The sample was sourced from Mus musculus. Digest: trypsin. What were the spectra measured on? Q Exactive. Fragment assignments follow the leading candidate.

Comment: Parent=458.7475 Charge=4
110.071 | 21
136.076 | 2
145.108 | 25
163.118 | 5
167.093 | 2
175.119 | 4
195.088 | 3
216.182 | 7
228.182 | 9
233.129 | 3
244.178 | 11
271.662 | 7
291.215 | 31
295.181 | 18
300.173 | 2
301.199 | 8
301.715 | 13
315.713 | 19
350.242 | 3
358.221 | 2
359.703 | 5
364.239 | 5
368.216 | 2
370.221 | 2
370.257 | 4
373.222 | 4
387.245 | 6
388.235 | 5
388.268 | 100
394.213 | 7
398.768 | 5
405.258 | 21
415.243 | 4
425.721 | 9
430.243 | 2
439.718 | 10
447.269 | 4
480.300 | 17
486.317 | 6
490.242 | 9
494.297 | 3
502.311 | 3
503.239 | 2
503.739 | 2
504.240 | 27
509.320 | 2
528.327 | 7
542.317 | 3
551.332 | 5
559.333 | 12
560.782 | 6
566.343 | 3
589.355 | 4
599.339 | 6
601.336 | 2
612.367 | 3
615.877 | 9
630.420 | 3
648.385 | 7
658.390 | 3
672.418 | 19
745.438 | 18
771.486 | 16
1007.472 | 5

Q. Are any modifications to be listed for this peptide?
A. Yes, the peptide has an iTRAQ 4-plex tag on the N-terminus, an iTRAQ 4-plex tag on K1, carbamidomethylation on C5 and an iTRAQ 4-plex tag on K12.

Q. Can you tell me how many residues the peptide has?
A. The peptide is 12 residues long.

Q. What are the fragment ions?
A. y(1) = 291.215, y(2) = 405.258, y(3) = 542.317, y(3)++ = 271.662, y(4) = 599.339, y(4)++ = 300.173, b(3) = 589.355, b(3)++ = 295.181, b(4)++ = 359.703, b(5)++ = 439.718, b(6) = 1007.472, b(6)++ = 504.240, b(7)++ = 560.782, y(2)-H2O = 387.245, y(2)-NH3 = 388.235, H immonium = 110.071, intact tag = 145.108

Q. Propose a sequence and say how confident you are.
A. {"(+144.10)-K(+144.10)GDEC(+57.02)ELLGHNK(+144.10)": "very strong, 99%"}

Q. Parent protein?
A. Elongation factor Tu, mitochondrial (Tufm, Q8BFR5), residues 286 to 297.

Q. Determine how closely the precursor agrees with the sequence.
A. Against the calculated m/z of 458.7479, the error is -0.8 ppm.

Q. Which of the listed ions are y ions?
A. y1, y2, y3 and y4.

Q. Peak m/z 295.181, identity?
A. The annotation at m/z 295.181 is b(3)++, which stands for the first 3 residues (KGD), charge 2+.